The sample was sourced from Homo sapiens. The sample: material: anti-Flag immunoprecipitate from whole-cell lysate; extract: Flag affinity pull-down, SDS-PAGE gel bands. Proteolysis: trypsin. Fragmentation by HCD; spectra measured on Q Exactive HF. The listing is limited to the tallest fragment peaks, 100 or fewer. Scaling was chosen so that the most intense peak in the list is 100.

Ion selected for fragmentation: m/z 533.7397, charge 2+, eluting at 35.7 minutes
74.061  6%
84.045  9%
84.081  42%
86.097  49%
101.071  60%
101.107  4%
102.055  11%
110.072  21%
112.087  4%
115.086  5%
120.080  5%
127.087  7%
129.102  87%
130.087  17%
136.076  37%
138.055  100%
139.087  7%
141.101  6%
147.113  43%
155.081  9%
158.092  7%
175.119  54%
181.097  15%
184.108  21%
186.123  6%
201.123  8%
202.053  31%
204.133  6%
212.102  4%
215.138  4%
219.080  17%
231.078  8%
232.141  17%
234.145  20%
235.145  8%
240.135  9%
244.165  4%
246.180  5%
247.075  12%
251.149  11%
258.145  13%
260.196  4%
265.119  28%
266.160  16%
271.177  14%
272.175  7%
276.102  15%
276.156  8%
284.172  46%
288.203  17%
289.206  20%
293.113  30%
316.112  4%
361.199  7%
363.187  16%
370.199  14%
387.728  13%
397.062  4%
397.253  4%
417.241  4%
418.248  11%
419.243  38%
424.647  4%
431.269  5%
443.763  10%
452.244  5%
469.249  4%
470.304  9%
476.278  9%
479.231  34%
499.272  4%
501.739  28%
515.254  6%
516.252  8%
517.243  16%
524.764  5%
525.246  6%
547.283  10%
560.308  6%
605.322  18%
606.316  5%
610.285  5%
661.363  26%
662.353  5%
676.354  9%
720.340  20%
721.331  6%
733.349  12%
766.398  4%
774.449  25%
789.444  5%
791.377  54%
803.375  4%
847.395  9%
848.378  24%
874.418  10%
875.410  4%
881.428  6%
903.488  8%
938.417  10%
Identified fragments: y1 +K (147.113) | y2 +E (276.156) | y3 +S (363.187) | y4 +L (476.278) | y5 +E (605.322) | y6 +D (720.340) | y7 +A (791.377) | y8 +M(ox) (938.417) | b2 +(cam)-AM(ox) (276.102) | y1-H2O (129.102) | y1-NH3 (130.087) | y2-H2O (258.145) | y8-CH4SO (874.418) | b2-CH4SO (212.102) | a1 (101.071) | p-CH4SO++ (501.739) | internal ADE (316.112) | immonium E-H2O (84.045) | immonium K-NH3 (84.081) | immonium L/I (86.097) | immonium K (101.107) | immonium E (102.055)
Sequence: (cam)-AM(ox)ADELSEK
Probability: 90%
Alternatives: none in contention
Mods: carbamidomethylation on the N-terminus and oxidation on M2; Mass error: +0.0 ppm; Share of listed intensity explained: 34%; Bonds covered: 8 of 8; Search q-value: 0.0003; Order taken from the database: none